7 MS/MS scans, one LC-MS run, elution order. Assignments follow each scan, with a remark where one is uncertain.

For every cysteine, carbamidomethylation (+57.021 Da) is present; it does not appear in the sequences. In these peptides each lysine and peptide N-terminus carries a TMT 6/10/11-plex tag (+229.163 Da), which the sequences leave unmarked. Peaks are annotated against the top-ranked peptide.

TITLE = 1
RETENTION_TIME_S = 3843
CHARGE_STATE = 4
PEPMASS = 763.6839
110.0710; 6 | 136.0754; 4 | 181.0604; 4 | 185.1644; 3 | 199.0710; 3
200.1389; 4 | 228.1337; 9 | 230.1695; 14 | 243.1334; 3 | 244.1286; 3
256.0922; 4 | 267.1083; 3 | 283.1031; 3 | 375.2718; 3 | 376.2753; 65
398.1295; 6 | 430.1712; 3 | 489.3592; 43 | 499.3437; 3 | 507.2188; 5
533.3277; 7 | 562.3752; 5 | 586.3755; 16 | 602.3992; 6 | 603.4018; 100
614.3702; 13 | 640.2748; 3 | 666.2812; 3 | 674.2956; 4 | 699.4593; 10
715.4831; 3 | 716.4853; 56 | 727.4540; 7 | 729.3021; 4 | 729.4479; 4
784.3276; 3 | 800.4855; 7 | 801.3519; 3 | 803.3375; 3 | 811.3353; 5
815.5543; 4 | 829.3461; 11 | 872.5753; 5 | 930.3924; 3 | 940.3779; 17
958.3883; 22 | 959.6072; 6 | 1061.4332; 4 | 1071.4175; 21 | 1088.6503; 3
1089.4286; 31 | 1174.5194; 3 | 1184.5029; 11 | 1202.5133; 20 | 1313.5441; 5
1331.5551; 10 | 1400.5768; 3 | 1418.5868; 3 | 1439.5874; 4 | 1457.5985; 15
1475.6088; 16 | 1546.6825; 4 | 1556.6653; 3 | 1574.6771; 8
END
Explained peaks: 376.2753 -> y1, 562.3752 -> y3, 533.3277 -> b3, 729.4479 -> b5, 800.4855 -> b6, 136.0754 -> imm(Y), 230.1695 -> tag ion
Candidate sequences:
* GFVPVAPICTDKINAVDYASVK (0.60)

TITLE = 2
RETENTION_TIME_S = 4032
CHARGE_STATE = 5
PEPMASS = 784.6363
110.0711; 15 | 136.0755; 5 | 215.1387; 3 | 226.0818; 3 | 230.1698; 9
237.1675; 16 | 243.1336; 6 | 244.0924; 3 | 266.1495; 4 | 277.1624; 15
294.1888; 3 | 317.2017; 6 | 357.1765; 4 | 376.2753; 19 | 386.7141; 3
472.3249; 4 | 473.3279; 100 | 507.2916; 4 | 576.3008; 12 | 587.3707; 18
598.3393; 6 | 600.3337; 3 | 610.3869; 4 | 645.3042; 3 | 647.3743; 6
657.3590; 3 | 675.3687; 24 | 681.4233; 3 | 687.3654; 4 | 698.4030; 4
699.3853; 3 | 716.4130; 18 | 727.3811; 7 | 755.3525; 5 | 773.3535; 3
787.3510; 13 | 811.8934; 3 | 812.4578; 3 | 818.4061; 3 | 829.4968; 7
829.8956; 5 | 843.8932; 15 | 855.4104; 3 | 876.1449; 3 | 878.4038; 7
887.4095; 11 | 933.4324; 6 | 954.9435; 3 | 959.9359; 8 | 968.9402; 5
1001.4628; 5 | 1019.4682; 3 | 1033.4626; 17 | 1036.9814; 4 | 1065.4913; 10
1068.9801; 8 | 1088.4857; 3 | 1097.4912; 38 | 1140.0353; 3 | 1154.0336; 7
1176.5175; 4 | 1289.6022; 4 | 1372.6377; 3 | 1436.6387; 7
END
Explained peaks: 376.2753 -> y1, 473.3279 -> y2, 237.1675 -> y2^2+, 610.3869 -> y3, 681.4233 -> y4, 576.3008 -> b4, 675.3687 -> b5, 657.3590 -> b5-18, 647.3743 -> a5, 266.1495 -> int(PPA), 357.1765 -> int(LQD), 507.2916 -> int(PPALQ), 110.0711 -> imm(H), 230.1698 -> tag ion
Candidate sequences:
* MAGSVPPALQLQDLTALEERHPDLVVEVAHPK (0.60)
Probable co-eluting peptide: SPWSMDENLM[Oxidation]HISYEAGILENPK (4+, m/z 784.64): 587.3707 -> y3, 600.3337 -> b3, 687.3654 -> b4, 716.4130 -> y4, 818.4061 -> b5, 829.4968 -> y5, 933.4324 -> b6, 1176.5175 -> b8, 1289.6022 -> b9, 1436.6387 -> b10

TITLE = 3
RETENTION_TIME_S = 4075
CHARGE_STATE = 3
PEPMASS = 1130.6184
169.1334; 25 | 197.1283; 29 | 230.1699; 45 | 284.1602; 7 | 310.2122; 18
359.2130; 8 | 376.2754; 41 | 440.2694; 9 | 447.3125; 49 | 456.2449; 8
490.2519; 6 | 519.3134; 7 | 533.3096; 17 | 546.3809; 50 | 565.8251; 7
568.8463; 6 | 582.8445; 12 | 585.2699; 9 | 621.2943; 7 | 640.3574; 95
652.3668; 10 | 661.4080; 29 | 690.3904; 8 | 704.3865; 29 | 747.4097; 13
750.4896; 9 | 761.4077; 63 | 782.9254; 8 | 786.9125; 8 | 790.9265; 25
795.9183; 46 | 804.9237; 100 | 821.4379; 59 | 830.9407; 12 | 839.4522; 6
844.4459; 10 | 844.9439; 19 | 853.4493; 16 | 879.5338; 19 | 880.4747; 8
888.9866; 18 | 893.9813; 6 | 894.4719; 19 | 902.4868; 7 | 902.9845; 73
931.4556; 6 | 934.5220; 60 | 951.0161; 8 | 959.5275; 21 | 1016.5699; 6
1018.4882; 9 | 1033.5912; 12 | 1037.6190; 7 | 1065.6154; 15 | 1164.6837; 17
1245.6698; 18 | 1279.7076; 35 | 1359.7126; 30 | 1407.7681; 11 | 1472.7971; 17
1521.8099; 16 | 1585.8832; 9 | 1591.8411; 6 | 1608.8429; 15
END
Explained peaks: 376.2754 -> y1, 447.3125 -> y2, 546.3809 -> y3, 661.4080 -> y4, 821.4379 -> y5, 934.5220 -> y6, 1033.5912 -> y7, 565.8251 -> y8^2+, 1245.6698 -> y9, 1359.7126 -> y10, 1472.7971 -> y11, 1585.8832 -> y12, 750.4896 -> b2, 879.5338 -> b3, 440.2694 -> b3^2+, 1065.6154 -> b4, 533.3096 -> b4^2+, 1164.6837 -> b5, 582.8445 -> b5^2+, 1279.7076 -> b6, 640.3574 -> b6^2+, 1407.7681 -> b7, 704.3865 -> b7^2+, 1521.8099 -> b8, 761.4077 -> b8^2+, 1608.8429 -> b9, 804.9237 -> b9^2+, 853.4493 -> b10^2+, 902.9845 -> b11^2+, 959.5275 -> b12^2+, 1016.5699 -> y7-17, 795.9183 -> b9-18^2+, 844.4459 -> b10-18^2+, 844.9439 -> b10-17^2+, 893.9813 -> b11-18^2+, 894.4719 -> b11-17^2+, 951.0161 -> b12-17^2+, 1037.6190 -> a4, 169.1334 -> int(PV-28), 197.1283 -> int(PV), 284.1602 -> int(SPV), 310.2122 -> int(PVL), 456.2449 -> int(LLND), 585.2699 -> int(PVLCD), 652.3668 -> int(PVLLND), 230.1699 -> tag ion
Candidate sequences:
* YKEWVDQNSPVLLNDPVLCDVAK (0.99)
Elemental formula: C145[13C]12H248N33[15N]3O44S

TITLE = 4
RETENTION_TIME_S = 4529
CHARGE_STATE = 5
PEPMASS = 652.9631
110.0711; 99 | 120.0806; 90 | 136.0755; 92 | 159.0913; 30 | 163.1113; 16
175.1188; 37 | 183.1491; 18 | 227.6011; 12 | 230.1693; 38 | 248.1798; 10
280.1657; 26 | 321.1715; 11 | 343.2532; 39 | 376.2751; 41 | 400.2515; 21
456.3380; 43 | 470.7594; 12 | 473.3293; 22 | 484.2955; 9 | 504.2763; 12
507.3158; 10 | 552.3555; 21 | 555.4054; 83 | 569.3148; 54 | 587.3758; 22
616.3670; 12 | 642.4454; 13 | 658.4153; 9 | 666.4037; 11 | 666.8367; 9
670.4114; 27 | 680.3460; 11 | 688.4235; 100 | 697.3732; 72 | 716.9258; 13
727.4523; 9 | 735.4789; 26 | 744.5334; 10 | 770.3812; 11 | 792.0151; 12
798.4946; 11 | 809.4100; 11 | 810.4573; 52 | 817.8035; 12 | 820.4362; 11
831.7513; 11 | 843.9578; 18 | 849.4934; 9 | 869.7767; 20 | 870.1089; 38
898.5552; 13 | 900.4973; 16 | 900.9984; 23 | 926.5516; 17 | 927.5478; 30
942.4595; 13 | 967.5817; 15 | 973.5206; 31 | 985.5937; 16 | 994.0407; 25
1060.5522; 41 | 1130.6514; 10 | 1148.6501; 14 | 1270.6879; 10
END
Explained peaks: 175.1188 -> y1, 504.2763 -> y4, 321.1715 -> y5^2+, 770.3812 -> y6, 843.9578 -> y12^2+, 900.4973 -> y13^2+, 869.7767 -> y20^3+, 973.5206 -> y23^3+, 343.2532 -> b1, 456.3380 -> b2, 555.4054 -> b3, 110.0711 -> imm(H), 159.0913 -> imm(W), 230.1693 -> tag ion, 870.1089 -> y20^3+ iso1, 900.9984 -> y13^2+ iso1
Candidate sequences:
* LLVVPQDGSHWLSMKEIVEHLSER (0.90)
Elemental formula: C141[13C]8H240N36[15N]2O41S

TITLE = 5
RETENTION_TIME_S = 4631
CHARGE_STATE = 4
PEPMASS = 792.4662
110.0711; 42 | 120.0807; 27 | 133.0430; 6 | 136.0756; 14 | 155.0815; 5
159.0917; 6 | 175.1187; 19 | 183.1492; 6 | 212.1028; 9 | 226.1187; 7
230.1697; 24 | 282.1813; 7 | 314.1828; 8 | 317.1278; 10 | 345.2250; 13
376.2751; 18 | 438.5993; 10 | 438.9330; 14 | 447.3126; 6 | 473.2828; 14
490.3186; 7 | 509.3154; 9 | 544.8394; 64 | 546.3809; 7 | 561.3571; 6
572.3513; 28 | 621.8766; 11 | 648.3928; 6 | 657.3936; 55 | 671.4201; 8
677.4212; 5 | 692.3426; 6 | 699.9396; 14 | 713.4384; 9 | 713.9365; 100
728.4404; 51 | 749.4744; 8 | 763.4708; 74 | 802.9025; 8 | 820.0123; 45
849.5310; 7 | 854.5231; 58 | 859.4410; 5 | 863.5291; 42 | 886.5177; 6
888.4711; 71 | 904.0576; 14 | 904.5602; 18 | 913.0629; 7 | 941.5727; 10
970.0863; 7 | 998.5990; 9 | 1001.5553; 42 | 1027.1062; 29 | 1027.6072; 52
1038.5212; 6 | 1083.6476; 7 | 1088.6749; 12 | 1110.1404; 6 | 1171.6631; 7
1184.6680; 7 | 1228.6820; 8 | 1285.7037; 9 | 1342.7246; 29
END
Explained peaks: 175.1187 -> y1, 345.2250 -> y3, 473.2828 -> y4, 572.3513 -> y5, 671.4201 -> y6, 728.4404 -> y7, 888.4711 -> y8, 1001.5553 -> y9, 1171.6631 -> y11, 1228.6820 -> y12, 1285.7037 -> y13, 1342.7246 -> y14, 1088.6749 -> b6, 544.8394 -> b6^2+, 621.8766 -> b8^2+, 657.3936 -> b9^2+, 713.9365 -> b10^2+, 763.4708 -> b11^2+, 820.0123 -> b12^2+, 863.5291 -> b13^2+, 913.0629 -> b14^2+, 941.5727 -> b15^2+, 970.0863 -> b16^2+, 998.5990 -> b17^2+, 1027.1062 -> b18^2+, 1083.6476 -> b19^2+, 648.3928 -> b9-18^2+, 854.5231 -> b13-18^2+, 904.0576 -> b14-18^2+, 155.0815 -> int(PG), 226.1187 -> int(PGA), 317.1278 -> int(CGV), 133.0430 -> imm(C(cam)), 230.1697 -> tag ion, 904.5602 -> b14-18^2+ iso1, 1027.6072 -> b18^2+ iso1
Candidate sequences:
* ETLSAKPGAIVLSVGGGGLLCGVVQGLR (0.99)
Elemental formula: C134[13C]8H246N36[15N]2O40S
Species: Mus musculus

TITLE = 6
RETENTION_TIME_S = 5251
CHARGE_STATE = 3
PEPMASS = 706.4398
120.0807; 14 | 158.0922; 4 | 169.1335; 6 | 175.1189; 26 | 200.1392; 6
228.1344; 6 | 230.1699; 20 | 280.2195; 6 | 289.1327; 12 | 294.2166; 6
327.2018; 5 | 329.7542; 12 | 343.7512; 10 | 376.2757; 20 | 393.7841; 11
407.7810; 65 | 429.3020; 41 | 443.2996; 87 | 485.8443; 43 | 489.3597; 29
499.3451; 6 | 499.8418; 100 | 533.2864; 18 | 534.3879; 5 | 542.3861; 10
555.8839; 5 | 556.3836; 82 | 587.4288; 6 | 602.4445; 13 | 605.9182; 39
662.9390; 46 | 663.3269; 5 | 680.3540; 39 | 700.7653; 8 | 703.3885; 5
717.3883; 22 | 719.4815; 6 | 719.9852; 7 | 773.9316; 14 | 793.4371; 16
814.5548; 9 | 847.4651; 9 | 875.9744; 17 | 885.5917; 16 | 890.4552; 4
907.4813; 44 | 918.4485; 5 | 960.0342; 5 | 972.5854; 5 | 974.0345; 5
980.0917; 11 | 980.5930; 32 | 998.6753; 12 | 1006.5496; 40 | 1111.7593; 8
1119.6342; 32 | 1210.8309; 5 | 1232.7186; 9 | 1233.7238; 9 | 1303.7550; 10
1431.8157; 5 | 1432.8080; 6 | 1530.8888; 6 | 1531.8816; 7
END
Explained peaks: 175.1189 -> y1, 533.2864 -> y5, 680.3540 -> y6, 793.4371 -> y7, 907.4813 -> y8, 1006.5496 -> y9, 1119.6342 -> y10, 1232.7186 -> y11, 1303.7550 -> y12, 1431.8157 -> y13, 1530.8888 -> y14, 587.4288 -> b1, 294.2166 -> b1^2+, 343.7512 -> b2^2+, 814.5548 -> b3, 407.7810 -> b3^2+, 885.5917 -> b4, 443.2996 -> b4^2+, 998.6753 -> b5, 499.8418 -> b5^2+, 1111.7593 -> b6, 556.3836 -> b6^2+, 1210.8309 -> b7, 605.9182 -> b7^2+, 662.9390 -> b8^2+, 719.4815 -> b9^2+, 158.0922 -> y1-17, 289.1327 -> y2-17, 663.3269 -> y6-17, 890.4552 -> y8-17, 700.7653 -> prec-17^3+, 200.1392 -> int(VQ-28), 228.1344 -> int(VQ), 327.2018 -> int(LVN), 120.0807 -> imm(F), 230.1699 -> tag ion, 719.9852 -> b9^2+ iso1, 1233.7238 -> y11 iso1, 1432.8080 -> y13 iso1, 1531.8816 -> y14 iso1
Candidate sequences:
* KVQAILVNIFGGIMR (0.99)
Elemental formula: C92[13C]8H171N23[15N]2O22S
Species: Mus musculus

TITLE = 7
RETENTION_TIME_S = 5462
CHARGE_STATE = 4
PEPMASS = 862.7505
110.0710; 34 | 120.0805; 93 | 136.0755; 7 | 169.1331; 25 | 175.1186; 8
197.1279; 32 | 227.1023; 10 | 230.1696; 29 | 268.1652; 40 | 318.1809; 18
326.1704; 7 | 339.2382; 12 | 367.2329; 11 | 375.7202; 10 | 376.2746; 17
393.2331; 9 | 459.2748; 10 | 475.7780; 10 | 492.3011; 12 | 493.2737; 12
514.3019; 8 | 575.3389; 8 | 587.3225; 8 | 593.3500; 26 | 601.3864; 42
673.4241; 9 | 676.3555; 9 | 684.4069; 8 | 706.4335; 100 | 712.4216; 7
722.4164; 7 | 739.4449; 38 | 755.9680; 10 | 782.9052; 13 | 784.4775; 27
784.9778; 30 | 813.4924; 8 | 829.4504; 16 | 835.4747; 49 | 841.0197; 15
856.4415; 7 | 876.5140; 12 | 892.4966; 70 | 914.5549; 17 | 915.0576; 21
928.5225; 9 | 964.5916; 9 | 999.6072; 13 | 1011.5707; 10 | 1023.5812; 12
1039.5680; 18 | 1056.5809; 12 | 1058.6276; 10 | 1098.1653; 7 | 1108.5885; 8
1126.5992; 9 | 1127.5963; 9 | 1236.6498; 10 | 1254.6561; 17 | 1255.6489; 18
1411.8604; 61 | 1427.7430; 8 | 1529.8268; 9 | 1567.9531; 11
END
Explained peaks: 175.1186 -> y1, 739.4449 -> y7, 1411.8604 -> y11, 755.9680 -> y12^2+, 1567.9531 -> y13, 784.4775 -> y13^2+, 841.0197 -> y14^2+, 914.5549 -> y15^2+, 999.6072 -> y17^2+, 393.2331 -> b1, 492.3011 -> b2, 593.3500 -> b3, 706.4335 -> b4, 835.4747 -> b5, 892.4966 -> b6, 1039.5680 -> b7, 1126.5992 -> b8, 1254.6561 -> b9, 722.4164 -> y7-17, 575.3389 -> b3-18, 1108.5885 -> b8-18, 1236.6498 -> b9-18, 1011.5707 -> a7, 169.1331 -> int(PV-28), 197.1279 -> int(PV), 268.1652 -> int(PVA), 318.1809 -> int(AVF), 367.2329 -> int(PVAV), 514.3019 -> int(PVAVF), 673.4241 -> int(PFAK), 120.0805 -> imm(F), 136.0755 -> imm(Y), 230.1696 -> tag ion, 784.9778 -> y13^2+ iso1, 915.0576 -> y15^2+ iso1, 1127.5963 -> b8 iso1, 1255.6489 -> b9 iso1
Candidate sequences:
* YVTLEGFSQPVAVFLGVPFAKPPLGSLR (0.99)
Elemental formula: C160[13C]8H261N35[15N]2O40
Species: Mus musculus
Probable co-eluting peptide: ELDELVGAIEEHFFQPQK (3+, m/z 863.13): 376.2746 -> y1, 587.3225 -> b3, 601.3864 -> y3, 829.4504 -> b5, 876.5140 -> y5, 928.5225 -> b6, 1023.5812 -> y6, 1056.5809 -> b8, 1427.7430 -> b11

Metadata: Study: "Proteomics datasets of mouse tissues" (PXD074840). Organism(s): Mus musculus. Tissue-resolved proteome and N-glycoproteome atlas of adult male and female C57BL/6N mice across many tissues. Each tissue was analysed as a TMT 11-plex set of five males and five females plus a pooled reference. Recorded for this sample: strain: C57BL/6N; sex: male and female mixed in TMT set. Protease for the digest: trypsin. Peptides were fragmented with HCD and the spectra were recorded on Orbitrap Exploris 240.